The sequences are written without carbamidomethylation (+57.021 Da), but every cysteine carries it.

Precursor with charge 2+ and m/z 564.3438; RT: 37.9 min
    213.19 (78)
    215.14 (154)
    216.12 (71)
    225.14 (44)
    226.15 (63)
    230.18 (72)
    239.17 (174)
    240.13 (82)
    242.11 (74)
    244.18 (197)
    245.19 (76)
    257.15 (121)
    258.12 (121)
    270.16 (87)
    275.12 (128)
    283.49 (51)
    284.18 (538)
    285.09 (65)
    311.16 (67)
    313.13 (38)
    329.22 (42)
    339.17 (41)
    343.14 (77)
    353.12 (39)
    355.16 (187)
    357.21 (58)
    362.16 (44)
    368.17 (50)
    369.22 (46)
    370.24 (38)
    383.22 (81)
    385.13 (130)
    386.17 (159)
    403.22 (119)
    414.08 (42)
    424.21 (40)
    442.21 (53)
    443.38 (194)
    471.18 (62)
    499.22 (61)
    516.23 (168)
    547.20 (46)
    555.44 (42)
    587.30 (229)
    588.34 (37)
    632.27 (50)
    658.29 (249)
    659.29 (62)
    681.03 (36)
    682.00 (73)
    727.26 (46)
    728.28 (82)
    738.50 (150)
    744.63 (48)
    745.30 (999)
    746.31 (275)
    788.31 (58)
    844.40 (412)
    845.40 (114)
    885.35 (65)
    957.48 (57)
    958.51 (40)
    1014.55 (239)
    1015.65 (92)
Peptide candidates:
#1 IGLVSAALQQK, near certain, 99%
Mods: none; Precursor error: +1.8 ppm; Explained intensity: 63%; From protein: Uncharacterized ABC transporter ATP-binding protein YlmA (ylmA, O31723); Taxon: Bacillus subtilis; Neutral mass: 1126.673 Da; Order not fixed by the main ion series: Q10-K11
Matched peaks: 257.15 [y2-18]; 258.12 [y2-17]; 275.12 [y2]; 284.18 [b3]; 355.16 [a4]; 383.22 [b4]; 385.13 [y3-18]; 386.17 [y3-17]; 403.22 [y3]; 442.21 [a5]; 516.23 [y4]; 555.44 [precursor-18(2+)]; 587.30 [y5]; 588.34 [y5 M+1]; 658.29 [y6]; 659.29 [y6 M+1]; 728.28 [y7-17]; 745.30 [y7]; 746.31 [y7 M+1]; 844.40 [y8]; 845.40 [y8 M+1]; 957.48 [y9]; 958.51 [y9 M+1]; 1014.55 [y10]; 1015.65 [y10 M+1]

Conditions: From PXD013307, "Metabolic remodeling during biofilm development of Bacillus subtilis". Species of origin: Bacillus subtilis subsp. subtilis NCIB 3610 = ATCC 6051 = DSM 10. Experimental condition: strain: NCIB 3610; material: pellicle biofilm cells; time: 32 h. Proteolysis was carried out with trypsin. Ion dissociation was performed by HCD. Fragment tolerance: 0.5 m/z.